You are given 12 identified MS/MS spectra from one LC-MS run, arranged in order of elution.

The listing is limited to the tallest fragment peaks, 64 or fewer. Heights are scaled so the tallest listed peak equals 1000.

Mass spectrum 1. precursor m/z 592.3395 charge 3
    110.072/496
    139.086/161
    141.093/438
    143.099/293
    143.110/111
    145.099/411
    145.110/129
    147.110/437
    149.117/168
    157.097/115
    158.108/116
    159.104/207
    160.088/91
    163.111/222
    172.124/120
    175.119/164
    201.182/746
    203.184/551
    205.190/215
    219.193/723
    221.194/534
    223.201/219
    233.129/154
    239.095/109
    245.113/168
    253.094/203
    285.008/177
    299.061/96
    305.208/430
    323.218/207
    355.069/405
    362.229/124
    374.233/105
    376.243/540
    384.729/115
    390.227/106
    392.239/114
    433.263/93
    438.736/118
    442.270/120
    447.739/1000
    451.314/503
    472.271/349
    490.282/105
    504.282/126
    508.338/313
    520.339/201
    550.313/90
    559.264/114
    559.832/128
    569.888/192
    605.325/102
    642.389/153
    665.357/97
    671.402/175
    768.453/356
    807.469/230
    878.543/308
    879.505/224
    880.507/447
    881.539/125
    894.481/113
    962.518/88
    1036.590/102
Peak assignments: b5++ = 447.739; y1+ = 451.314; imm. H = 110.072; y4+ = 768.453; y2+ = 508.338; y3+ = 671.402; b3+ = 642.389; b6++ = 504.282; y5+ = 881.539; b1+ = 442.270; b5-H2O++ = 438.736; y4++ = 384.729; b5+ = 894.481; b4++ = 390.227
ID: [iTRAQ8plex]-HTVHDLPYGK[iTRAQ8plex]
Match confidence: secure
Precursor error: -1.2 ppm | Species: Penaeus vannamei | Measured neutral mass: 1773.997 Da

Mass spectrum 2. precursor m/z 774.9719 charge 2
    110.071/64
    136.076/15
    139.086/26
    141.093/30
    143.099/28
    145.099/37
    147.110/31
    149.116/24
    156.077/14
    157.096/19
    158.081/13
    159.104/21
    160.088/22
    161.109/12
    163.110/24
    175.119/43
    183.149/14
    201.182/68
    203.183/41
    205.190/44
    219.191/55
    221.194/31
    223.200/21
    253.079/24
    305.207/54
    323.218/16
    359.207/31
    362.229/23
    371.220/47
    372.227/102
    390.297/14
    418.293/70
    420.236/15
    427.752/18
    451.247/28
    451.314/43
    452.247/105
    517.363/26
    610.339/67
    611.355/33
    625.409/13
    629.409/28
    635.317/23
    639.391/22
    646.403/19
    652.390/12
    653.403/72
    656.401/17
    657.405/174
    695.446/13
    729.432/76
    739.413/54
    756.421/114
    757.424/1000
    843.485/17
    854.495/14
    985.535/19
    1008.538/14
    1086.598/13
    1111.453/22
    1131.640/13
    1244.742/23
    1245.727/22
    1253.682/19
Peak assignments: b1+ = 418.293; imm. H = 110.071; whole tag = 305.207; y1+ = 451.314; b2+ = 517.363; b6+ = 985.535; b3+ = 646.403; b5++ = 427.752; b5+ = 854.495; a1+ = 390.297; y7+ = 1131.640
ID: [iTRAQ8plex]-LVEHAMIK[iTRAQ8plex]
Match confidence: probable
Precursor error: -1.7 ppm | Species: Penaeus vannamei | Measured neutral mass: 1547.929 Da

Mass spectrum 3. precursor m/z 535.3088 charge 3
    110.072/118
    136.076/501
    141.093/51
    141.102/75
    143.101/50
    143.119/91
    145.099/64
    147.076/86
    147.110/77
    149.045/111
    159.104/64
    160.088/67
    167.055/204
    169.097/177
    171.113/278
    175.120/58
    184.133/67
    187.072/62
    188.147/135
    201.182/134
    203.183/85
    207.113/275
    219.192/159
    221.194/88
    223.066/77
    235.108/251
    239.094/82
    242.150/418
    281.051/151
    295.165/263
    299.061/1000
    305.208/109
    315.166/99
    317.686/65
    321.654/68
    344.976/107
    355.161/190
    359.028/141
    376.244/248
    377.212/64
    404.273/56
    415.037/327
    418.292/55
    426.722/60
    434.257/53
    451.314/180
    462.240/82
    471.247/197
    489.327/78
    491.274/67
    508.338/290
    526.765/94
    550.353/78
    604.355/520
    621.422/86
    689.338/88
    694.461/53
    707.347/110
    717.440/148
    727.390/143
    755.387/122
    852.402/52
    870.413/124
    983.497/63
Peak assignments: imm. Y = 136.076; y2+ = 508.338; b1+ = 376.244; y1+ = 451.314; b5+ = 870.413; b4+ = 707.347; b4-H2O+ = 689.338; y3+ = 621.422; b2+ = 491.274; b6+ = 983.497; b5-H2O+ = 852.402
ID: [iTRAQ8plex]-ADESYLIGK[iTRAQ8plex]
Match confidence: secure
Precursor error: -2.0 ppm | Species: Penaeus vannamei | Measured neutral mass: 1602.905 Da

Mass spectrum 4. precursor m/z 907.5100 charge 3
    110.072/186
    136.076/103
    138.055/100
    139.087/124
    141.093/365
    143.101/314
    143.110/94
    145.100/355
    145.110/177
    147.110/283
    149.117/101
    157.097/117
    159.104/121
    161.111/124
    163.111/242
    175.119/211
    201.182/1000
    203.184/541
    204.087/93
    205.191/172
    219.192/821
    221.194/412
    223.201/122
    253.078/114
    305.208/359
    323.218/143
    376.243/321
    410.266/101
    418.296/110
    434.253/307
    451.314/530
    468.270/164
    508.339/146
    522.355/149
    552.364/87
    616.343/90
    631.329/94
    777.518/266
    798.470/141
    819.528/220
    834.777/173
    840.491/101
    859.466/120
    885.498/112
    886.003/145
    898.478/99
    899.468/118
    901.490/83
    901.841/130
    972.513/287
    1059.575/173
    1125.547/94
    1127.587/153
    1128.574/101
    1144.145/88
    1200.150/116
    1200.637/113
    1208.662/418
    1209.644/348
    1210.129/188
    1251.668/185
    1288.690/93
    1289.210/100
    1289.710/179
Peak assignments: y1+ = 451.314; b1+ = 434.253; b11++ = 972.513; y5+ = 777.518; y2+ = 508.339; p-NH3+++ = 901.841; b7+ = 1125.547; y15++ = 1144.145; p-H2O+++ = 901.490
ID: [iTRAQ8plex]-EGFQLMDRDK[iTRAQ8plex]DGVIGK[iTRAQ8plex]
Match confidence: probable
Precursor error: -0.5 ppm | Species: Penaeus vannamei | Measured neutral mass: 2719.508 Da

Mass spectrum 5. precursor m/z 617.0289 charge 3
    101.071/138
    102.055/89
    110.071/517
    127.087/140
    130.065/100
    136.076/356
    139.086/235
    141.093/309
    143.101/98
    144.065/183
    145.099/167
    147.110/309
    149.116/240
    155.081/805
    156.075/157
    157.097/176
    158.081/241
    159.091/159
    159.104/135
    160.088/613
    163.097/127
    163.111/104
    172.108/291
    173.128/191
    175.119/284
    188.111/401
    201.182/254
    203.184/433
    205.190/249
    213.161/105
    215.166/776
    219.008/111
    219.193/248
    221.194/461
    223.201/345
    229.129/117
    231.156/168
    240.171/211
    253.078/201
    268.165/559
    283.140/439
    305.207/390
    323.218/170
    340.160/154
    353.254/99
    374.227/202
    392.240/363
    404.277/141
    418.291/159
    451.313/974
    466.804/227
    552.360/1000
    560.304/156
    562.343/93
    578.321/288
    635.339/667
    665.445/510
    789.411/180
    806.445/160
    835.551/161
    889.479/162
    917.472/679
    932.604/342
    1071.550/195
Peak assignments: y2+ = 552.360; y1+ = 451.313; b6+ = 917.472; b3+ = 635.339; int. PGL = 268.165; y3+ = 665.445; int. PGQ = 283.140; b1+ = 392.240; y6+ = 932.604; b2+ = 578.321; y6++ = 466.804; b8+ = 1071.550; b5+ = 789.411; a6+ = 889.479; y5+ = 835.551; imm. W = 159.091; b2-H2O+ = 560.304; int. GPGQ = 340.160; imm. Q = 101.071
ID: [iTRAQ8plex]-SWGPGQPGLLTK[iTRAQ8plex]
Match confidence: secure
Precursor error: -3.8 ppm | Species: Penaeus vannamei | Measured neutral mass: 1848.065 Da

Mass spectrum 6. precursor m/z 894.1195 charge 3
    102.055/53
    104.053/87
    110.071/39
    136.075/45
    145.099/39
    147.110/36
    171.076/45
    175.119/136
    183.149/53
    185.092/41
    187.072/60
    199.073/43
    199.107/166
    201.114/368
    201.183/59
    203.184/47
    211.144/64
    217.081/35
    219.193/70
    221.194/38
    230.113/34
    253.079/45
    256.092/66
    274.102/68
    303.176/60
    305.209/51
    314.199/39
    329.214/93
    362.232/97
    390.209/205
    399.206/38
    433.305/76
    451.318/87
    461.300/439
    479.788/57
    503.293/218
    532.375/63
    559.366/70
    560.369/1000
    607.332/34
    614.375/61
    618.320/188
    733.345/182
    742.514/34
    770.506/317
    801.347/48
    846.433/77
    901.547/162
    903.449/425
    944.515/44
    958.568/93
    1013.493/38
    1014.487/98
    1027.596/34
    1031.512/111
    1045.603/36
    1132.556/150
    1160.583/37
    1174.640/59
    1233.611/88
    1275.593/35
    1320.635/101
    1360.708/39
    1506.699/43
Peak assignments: b3+ = 560.369; b2+ = 461.300; y8+ = 903.449; b5+ = 770.506; y4+ = 503.293; y3+ = 390.209; y5+ = 618.320; y6+ = 733.345; b6+ = 901.547; y10+ = 1132.556; y1+ = 175.119; y9+ = 1031.512; y12+ = 1320.635; y9-NH3+ = 1014.487; b1+ = 362.232; b7+ = 958.568; y11+ = 1233.611; imm. M = 104.053; y7+ = 846.433; a2+ = 433.305; int. GSE = 274.102; int. GSE-H2O = 256.092; int. PL = 211.144; a3+ = 532.375; y2+ = 303.176; int. EG = 187.072; b9+ = 1174.640; imm. E = 102.055; int. PL-CO = 183.149; y14+ = 1506.699; b11+ = 1360.708; int. PLMG = 399.206; y9-H2O+ = 1013.493; b8+ = 1045.603; int. SE = 217.081; b8-H2O+ = 1027.596; int. TQ = 230.113; a5+ = 742.514
ID: [iTRAQ8plex]-GVVPLMGSEGESTTQGLDDLSQR
Match confidence: secure
Precursor error: +1.4 ppm | Measured neutral mass: 2679.337 Da

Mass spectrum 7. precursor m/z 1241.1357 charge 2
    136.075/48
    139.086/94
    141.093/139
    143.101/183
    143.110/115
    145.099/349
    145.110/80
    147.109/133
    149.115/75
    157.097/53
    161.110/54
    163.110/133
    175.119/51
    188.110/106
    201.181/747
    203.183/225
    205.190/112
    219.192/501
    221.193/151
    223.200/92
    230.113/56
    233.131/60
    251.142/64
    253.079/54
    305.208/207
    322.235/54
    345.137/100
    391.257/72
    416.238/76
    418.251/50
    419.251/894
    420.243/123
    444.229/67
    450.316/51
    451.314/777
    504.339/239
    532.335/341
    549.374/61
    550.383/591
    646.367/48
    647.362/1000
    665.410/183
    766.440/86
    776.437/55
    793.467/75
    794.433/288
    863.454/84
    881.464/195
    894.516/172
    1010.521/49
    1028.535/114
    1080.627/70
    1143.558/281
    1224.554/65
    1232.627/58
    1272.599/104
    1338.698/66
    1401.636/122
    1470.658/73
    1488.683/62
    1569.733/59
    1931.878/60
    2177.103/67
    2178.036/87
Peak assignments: b3+ = 647.362; b1+ = 419.251; y1+ = 451.314; y2+ = 550.383; b2+ = 532.335; b4+ = 794.433; b7+ = 1143.558; a2+ = 504.339; whole tag = 305.208; b5+ = 881.464; y3+ = 665.410; y5+ = 894.516; b9+ = 1401.636; b6+ = 1028.535; b8+ = 1272.599; int. TQD = 345.137; a4+ = 766.440; b5-H2O+ = 863.454; y4+ = 793.467; b10-H2O+ = 1470.658; a1+ = 391.257; y7+ = 1080.627; y9+ = 1338.698; b10+ = 1488.683; b14+ = 1931.878; b11-H2O+ = 1569.733; p-NH3++ = 1232.627; int. TQ = 230.113; y4-NH3+ = 776.437; b6-H2O+ = 1010.521
ID: [iTRAQ8plex]-NLDFSFDEESVTQDVK[iTRAQ8plex]
Match confidence: secure
Precursor error: +1.5 ppm | Species: Penaeus vannamei | Measured neutral mass: 2480.257 Da

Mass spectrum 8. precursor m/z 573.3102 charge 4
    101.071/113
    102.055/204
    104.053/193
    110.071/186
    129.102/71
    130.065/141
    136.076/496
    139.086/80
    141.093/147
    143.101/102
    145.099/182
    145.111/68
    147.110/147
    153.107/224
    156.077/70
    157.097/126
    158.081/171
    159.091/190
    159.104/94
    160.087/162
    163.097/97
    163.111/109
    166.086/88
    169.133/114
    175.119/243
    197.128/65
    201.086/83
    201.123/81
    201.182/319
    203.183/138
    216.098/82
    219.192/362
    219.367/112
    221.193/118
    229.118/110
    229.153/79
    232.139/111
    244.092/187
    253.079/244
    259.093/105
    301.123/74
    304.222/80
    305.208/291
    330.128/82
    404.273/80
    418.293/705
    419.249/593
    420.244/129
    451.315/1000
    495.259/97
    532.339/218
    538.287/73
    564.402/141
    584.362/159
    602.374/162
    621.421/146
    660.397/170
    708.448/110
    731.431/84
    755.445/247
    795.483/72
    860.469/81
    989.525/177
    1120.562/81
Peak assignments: y1+ = 451.315; b1+ = 419.249; b2+ = 532.339; imm. E = 102.055; imm. M = 104.053; b6+ = 989.525; b3+ = 660.397; y3+ = 621.421; y2+ = 564.402; imm. Q = 101.071; y4+ = 708.448; b4+ = 731.431; int. AEE = 330.128; b5+ = 860.469; b7+ = 1120.562; y5+ = 795.483
ID: [iTRAQ8plex]-NIQAEEMVEFSSGLK[iTRAQ8plex]
Match confidence: secure
Precursor error: -0.8 ppm | Measured neutral mass: 2289.212 Da

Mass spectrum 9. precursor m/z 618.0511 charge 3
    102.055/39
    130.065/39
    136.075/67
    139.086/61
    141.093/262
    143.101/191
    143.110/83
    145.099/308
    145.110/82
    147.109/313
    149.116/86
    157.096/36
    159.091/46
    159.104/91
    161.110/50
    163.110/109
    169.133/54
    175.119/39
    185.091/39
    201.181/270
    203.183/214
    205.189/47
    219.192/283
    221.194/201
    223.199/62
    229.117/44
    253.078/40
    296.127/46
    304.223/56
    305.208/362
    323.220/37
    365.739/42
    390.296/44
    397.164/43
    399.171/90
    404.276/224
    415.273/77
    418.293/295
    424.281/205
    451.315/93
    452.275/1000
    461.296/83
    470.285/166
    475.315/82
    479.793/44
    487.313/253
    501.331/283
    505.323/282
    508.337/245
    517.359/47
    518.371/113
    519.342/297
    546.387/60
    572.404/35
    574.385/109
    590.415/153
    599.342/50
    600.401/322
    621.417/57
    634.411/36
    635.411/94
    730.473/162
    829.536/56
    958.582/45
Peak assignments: whole tag = 305.208; y2+ = 508.337; b1+ = 404.276; b5+ = 730.473; y1+ = 451.315; b2+ = 461.296; y3+ = 621.417; b6+ = 829.536; b7+ = 958.582; imm. E = 102.055
ID: [iTRAQ8plex]-VGGVIVEATTIGK[iTRAQ8plex]
Match confidence: probable
Precursor error: +1.3 ppm | Species: Penaeus vannamei | Measured neutral mass: 1851.131 Da

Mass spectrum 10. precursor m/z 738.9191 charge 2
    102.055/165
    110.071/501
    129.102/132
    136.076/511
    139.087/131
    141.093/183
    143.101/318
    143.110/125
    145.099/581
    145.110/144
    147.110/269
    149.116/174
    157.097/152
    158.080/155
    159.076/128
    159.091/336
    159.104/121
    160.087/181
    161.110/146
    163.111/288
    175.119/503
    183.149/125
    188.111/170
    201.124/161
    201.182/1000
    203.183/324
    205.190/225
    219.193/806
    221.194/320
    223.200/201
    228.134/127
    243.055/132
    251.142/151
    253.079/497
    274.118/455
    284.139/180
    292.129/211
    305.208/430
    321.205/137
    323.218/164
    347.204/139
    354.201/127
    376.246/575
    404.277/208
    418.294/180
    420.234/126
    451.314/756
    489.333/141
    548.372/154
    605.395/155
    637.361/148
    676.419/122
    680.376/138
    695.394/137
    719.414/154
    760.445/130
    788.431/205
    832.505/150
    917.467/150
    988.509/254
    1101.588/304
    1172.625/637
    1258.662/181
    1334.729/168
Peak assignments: b1+ = 376.246; y1+ = 175.119; y10+ = 1101.588; y9+ = 988.509; y7+ = 788.431; imm. E = 102.055; y8+ = 917.467; b2+ = 489.333; y3+ = 347.204; b5+ = 760.445
ID: [iTRAQ8plex]-ALAEAIQEATR
Match confidence: probable
Precursor error: -1.0 ppm | Species: Penaeus vannamei | Measured neutral mass: 1475.824 Da

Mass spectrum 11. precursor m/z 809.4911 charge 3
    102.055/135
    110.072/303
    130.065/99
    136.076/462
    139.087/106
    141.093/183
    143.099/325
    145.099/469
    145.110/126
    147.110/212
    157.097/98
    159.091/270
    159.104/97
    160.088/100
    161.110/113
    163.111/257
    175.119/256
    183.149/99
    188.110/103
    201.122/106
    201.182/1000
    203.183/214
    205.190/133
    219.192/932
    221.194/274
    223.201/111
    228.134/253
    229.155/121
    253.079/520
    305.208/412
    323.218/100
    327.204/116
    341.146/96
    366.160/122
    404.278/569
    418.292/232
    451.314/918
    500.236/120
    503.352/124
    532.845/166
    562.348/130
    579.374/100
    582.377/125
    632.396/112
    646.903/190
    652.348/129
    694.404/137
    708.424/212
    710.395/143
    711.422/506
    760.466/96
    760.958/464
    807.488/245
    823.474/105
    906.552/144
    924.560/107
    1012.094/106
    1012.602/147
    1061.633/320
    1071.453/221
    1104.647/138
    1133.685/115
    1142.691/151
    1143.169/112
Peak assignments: y1+ = 451.314; b1+ = 404.278; b7++ = 711.422; b8++ = 760.958; y4+ = 807.488; y3+ = 708.424; b6++ = 646.903; b4++ = 532.845; y12++ isotope = 1012.602; y5+ = 906.552; imm. E = 102.055; y2-NH3+ = 562.348; b5++ = 582.377; b2+ = 503.352; b3+ = 632.396; b11++ = 924.560; y12++ = 1012.094; y2+ = 579.374
ID: [iTRAQ8plex]-VVEK[iTRAQ8plex]VEEVVVEQK[iTRAQ8plex]
Match confidence: secure
Precursor error: -1.9 ppm | Species: Penaeus vannamei | Measured neutral mass: 2425.451 Da

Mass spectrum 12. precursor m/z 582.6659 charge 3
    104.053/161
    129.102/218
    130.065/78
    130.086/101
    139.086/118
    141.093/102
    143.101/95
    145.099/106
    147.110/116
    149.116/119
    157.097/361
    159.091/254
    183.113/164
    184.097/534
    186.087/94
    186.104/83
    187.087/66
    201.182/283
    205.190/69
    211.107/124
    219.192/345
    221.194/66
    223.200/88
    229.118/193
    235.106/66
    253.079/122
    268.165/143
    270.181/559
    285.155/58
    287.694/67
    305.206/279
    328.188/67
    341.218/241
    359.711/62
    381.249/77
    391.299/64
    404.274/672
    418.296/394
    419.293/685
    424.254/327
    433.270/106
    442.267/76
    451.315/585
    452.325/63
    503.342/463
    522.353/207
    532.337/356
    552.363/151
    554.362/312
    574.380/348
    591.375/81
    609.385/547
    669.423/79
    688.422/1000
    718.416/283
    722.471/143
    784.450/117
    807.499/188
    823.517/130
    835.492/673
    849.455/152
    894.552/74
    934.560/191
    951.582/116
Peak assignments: y1+ = 451.315; b3+ = 532.337; b4+ = 718.416; imm. W = 159.091; y2+ = 522.353; imm. M = 104.053; b5+ = 849.455; y4+ = 784.450; b2+ = 433.270; y3+ = 669.423
ID: [iTRAQ8plex]-AGVWMIDFAK[iTRAQ8plex]
Match confidence: secure
Precursor error: -2.1 ppm | Measured neutral mass: 1744.976 Da

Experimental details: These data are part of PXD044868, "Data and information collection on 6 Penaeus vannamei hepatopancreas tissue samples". Source species: Penaeus vannamei. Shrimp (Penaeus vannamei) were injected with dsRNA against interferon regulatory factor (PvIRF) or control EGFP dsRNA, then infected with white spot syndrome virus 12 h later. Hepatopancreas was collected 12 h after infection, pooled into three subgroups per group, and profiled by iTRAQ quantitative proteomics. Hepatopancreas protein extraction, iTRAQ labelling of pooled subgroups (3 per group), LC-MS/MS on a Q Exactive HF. Proteolytic enzyme: trypsin. Spectra from Q Exactive HF.